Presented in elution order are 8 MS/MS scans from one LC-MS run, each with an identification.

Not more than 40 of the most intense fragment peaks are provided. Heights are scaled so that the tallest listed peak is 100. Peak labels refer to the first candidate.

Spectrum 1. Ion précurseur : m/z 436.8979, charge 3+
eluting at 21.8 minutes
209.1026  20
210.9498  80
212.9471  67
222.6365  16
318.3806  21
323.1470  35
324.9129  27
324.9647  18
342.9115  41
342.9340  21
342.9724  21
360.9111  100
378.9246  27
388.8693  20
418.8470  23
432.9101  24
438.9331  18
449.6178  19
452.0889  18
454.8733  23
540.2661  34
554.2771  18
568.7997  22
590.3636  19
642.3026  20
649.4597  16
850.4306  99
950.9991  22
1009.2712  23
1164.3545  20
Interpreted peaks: [(540.27, "y4+"), (850.43, "y7+ +PNV"), (568.80, "y10++ +GTK")]
Top hit: ATGTKPNVTYEK
Estimated confidence: 90%
Mods: none; Formula: C57H93N15O20; Precursor mass error: -0.2 ppm; Matched intensity: 17%; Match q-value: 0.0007; Taxon: Chaetomium thermophilum

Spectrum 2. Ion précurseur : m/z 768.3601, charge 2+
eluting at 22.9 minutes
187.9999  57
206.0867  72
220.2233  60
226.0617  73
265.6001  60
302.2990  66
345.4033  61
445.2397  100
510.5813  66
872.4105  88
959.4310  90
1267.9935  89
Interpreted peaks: [(445.24, "y4+"), (872.41, "y8+"), (959.43, "y9+ +S")]
Top hit: IYYHSPQSDPNSK
Estimated confidence: 90%
Mods: none; Formula: C68H98N18O23; Precursor mass error: +0.3 ppm; Matched intensity: 32%; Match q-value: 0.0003; Taxon: Chaetomium thermophilum

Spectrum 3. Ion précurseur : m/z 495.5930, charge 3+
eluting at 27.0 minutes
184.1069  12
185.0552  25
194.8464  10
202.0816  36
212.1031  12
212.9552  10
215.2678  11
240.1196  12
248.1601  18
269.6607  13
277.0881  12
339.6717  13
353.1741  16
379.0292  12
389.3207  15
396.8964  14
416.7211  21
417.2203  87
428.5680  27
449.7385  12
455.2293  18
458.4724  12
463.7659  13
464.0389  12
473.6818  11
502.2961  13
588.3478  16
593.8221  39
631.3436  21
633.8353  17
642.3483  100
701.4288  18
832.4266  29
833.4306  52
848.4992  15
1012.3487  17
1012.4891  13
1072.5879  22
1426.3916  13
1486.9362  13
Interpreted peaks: [(1072.59, "y9+"), (593.82, "y10++ +N"), (642.35, "y11++ +P"), (428.57, "y11+++"), (202.08, "b2+ +SN"), (633.84, "y11-NH3++"), (185.06, "b2-NH3+")]
Top hit: SNPNFYRPPPPAK
Estimated confidence: 90%
Mods: none; Formula: C69H101N19O18; Precursor mass error: -0.0 ppm; Matched intensity: 31%; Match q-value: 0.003; Taxon: Chaetomium thermophilum

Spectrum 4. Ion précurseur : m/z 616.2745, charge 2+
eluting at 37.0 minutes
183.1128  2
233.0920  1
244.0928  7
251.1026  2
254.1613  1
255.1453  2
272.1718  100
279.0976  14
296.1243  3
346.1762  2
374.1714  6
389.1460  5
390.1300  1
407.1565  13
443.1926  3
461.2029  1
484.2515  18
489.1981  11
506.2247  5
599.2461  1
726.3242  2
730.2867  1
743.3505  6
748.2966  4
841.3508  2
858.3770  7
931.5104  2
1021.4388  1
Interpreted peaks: [(272.17, "y2+ +PR"), (484.25, "y4+ +PD"), (743.35, "y6+ +QM"), (858.38, "y7+ +D"), (1021.44, "y8+ +Y"), (374.17, "b3+ +(-17.03)-QVY"), (489.20, "b4+ +D"), (748.30, "b6+ +QM"), (254.16, "y2-H2O+"), (255.15, "y2-NH3+"), (726.32, "y6-NH3+"), (841.35, "y7-NH3+"), (599.25, "b5-H2O+"), (730.29, "b6-H2O+"), (183.11, "a2+"), (346.18, "a3+"), (461.20, "a4+"), (244.09, "internal-DQ"), (251.10, "internal-YD-CO"), (279.10, "internal-YD"), (407.16, "internal-YDQ"), (506.22, "internal-VYDQ")]
Top hit: (-17.03)-QVYDQMPDPR
Estimated confidence: 99%
Mods: cyclisation to pyroglutamate on the N-terminus; Formula: C53H78N14O18S; Precursor mass error: +0.4 ppm; Matched intensity: 93%; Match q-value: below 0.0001; Taxon: Chaetomium thermophilum

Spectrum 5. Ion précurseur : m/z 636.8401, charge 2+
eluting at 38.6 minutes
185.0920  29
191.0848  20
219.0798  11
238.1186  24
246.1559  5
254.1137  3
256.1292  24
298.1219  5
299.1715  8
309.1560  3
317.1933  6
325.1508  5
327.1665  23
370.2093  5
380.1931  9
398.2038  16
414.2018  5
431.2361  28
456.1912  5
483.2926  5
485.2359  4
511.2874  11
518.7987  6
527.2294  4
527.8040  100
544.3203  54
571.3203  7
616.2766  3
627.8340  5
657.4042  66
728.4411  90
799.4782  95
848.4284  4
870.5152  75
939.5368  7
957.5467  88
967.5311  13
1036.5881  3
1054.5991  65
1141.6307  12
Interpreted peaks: [(246.16, "y2+ +AR"), (317.19, "y3+ +A"), (431.24, "y4+ +N"), (544.32, "y5+ +L"), (657.40, "y6+ +L"), (728.44, "y7+ +A"), (799.48, "y8+ +A"), (870.52, "y9+ +A"), (957.55, "y10+ +S"), (1054.60, "y11+ +P"), (527.80, "y11++"), (1141.63, "y12+ +S"), (571.32, "y12++"), (219.08, "b2+ +MS"), (616.28, "b7+"), (939.54, "y10-H2O+"), (1036.59, "y11-H2O+"), (518.80, "y11-H2O++"), (298.12, "b3-H2O+"), (456.19, "b5-H2O+"), (527.23, "b6-H2O+"), (191.08, "a2+"), (627.83, "parent-H2O++"), (185.09, "internal-SP"), (238.12, "internal-PSA-H2O"), (256.13, "internal-PSA"), (299.17, "internal-LNA"), (327.17, "internal-PSAA"), (370.21, "internal-LNAA"), (398.20, "internal-PSAAA"), (511.29, "internal-PSAAAL")]
Top hit: MSPSAAALLNAAR
Estimated confidence: 99%
Mods: none; Formula: C53H93N17O17S; Precursor mass error: +0.0 ppm; Matched intensity: 95%; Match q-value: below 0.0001; Taxon: Chaetomium thermophilum

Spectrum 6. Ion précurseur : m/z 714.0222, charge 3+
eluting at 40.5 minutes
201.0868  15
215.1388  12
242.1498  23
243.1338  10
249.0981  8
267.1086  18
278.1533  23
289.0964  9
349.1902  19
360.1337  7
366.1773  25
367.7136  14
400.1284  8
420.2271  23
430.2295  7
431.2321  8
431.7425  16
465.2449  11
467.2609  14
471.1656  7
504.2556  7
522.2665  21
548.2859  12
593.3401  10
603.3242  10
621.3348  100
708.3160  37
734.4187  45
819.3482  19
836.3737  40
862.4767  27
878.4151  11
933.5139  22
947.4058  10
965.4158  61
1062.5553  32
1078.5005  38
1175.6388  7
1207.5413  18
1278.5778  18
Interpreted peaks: [(278.15, "y2+ +MK"), (349.19, "y3+ +A"), (420.23, "y4+ +A"), (548.29, "y5+ +Q"), (708.32, "y6+ +C(+57.02)"), (836.37, "y7+ +Q"), (965.42, "y8+ +E"), (1078.50, "y9+ +L"), (1207.54, "y10+ +E"), (1278.58, "y11+ +A"), (267.11, "b2+ +EH"), (366.18, "b3+ +V"), (465.24, "b4+ +V"), (522.27, "b5+ +G"), (621.33, "b6+ +V"), (734.42, "b7+ +L"), (367.71, "b7++"), (862.48, "b8+ +Q"), (431.74, "b8++"), (933.51, "b9+ +A"), (467.26, "b9++"), (1062.56, "b10+ +E"), (1175.64, "b11+ +L"), (819.35, "y7-NH3+"), (947.41, "y8-H2O+"), (249.10, "b2-H2O+"), (504.26, "b5-H2O+"), (603.32, "b6-H2O+"), (593.34, "a6+"), (201.09, "internal-AE"), (215.14, "internal-EL-CO"), (242.15, "internal-LQ"), (243.13, "internal-EL"), (289.10, "internal-QC(+57.02)"), (360.13, "internal-C(+57.02)QA")]
Top hit: EHVVGVLQAELEQC(+57.02)QAAMK
Estimated confidence: 99%
Mods: carbamidomethylation on C14; Formula: C90H150N26O30S2; Precursor mass error: -0.2 ppm; Matched intensity: 95%; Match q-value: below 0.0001; Taxon: Chaetomium thermophilum

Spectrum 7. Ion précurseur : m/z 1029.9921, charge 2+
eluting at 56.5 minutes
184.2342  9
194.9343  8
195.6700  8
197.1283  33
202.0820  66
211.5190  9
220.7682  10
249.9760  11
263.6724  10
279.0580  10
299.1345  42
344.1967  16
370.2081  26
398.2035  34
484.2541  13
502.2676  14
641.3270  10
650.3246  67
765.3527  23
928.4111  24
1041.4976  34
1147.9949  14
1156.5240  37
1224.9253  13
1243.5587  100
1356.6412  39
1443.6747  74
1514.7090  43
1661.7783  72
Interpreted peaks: [(650.32, "y5+"), (765.35, "y6+ +D"), (928.41, "y7+ +Y"), (1041.50, "y8+ +L"), (1156.52, "y9+ +D"), (1243.56, "y10+ +S"), (1356.64, "y11+ +L"), (1443.67, "y12+ +S"), (1514.71, "y13+ +A"), (1661.78, "y14+ +F"), (202.08, "b2+ +SN"), (299.13, "b3+ +P"), (398.20, "b4+ +V"), (370.21, "a4+"), (197.13, "internal-PV"), (344.20, "internal-PVF"), (502.27, "internal-PVFAS")]
Top hit: SNPVFASLSDLYDAFQER
Estimated confidence: 99%
Mods: none; Formula: C92H135N23O31; Precursor mass error: +0.1 ppm; Matched intensity: 86%; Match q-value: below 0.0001; Taxon: Chaetomium thermophilum

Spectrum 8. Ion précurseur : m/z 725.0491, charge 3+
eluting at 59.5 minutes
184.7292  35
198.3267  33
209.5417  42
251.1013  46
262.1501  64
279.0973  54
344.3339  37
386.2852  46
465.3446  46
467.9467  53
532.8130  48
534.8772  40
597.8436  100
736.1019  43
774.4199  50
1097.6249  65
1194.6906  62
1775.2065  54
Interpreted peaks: [(262.15, "y2+ +SR"), (774.42, "y7+"), (1097.62, "y10+ +PLL"), (1194.69, "y11+ +P"), (597.84, "y11++"), (279.10, "b2+ +DY"), (251.10, "a2+")]
Top hit: DYVLSC(+57.02)GALPPLLNLLGDSR
Estimated confidence: 90%
Mods: carbamidomethylation on C6; Formula: C96H157N25O30S; Precursor mass error: +0.3 ppm; Matched intensity: 48%; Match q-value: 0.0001; Taxon: Chaetomium thermophilum

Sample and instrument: Sample origin: Thermochaetoides thermophila. Purified complex I reduced with TCEP, alkylated with IAA, digested on S-Trap, C18 desalted; nanoLC on 50 cm C18 column, 45 min gradient, Orbitrap Fusion Lumos data-dependent HCD. Sample details: material: purified mitochondrial complex I. The peptides come from proteins digested with trypsin. The instrument was Orbitrap Fusion Lumos, and the fragmentation method was HCD.